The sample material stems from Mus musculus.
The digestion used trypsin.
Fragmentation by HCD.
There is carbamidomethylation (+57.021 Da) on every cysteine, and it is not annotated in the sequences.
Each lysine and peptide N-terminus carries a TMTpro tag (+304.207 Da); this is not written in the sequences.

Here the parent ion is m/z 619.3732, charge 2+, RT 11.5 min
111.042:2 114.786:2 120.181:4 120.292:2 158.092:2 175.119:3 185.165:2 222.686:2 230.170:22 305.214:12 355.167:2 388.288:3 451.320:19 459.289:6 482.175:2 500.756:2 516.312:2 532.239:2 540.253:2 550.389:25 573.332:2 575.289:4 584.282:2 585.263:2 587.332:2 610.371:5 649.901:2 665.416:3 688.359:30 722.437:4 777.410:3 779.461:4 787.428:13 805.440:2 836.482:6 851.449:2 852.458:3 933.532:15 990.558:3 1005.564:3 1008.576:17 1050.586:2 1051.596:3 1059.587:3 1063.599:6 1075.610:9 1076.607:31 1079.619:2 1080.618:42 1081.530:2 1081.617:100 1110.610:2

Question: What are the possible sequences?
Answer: PGGGDVK [0.99]

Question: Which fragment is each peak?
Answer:
451.32: y1
550.39: y2
665.42: y3
722.44: y4
779.46: y5
836.48: y6
459.29: b2
516.31: b3
573.33: b4
688.36: b5
787.43: b6
610.37: parent-H2O 2+
305.21: tag ion

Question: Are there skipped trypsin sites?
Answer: None.

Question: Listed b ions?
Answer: b2, b3, b4, b5 and b6.